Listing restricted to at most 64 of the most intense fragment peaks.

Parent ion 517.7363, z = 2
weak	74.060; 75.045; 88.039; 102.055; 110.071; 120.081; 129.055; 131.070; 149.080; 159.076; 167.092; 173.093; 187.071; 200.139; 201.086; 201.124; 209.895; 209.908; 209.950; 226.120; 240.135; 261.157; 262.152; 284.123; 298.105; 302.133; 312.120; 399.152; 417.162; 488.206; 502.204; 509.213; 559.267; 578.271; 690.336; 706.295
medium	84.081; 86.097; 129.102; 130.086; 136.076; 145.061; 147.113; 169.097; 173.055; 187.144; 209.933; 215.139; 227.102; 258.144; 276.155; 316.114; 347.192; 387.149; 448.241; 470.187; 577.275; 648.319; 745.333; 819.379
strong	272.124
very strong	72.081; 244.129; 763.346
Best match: no peptide assigned
Neutral mass: 1033.458 Da

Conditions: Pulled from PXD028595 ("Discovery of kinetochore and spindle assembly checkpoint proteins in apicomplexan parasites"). The sample is from Plasmodium berghei anka. Recorded for this sample: strain: ANKA; extract: immunoprecipitation (on-bead digest). The peptides were measured on Q Exactive HF.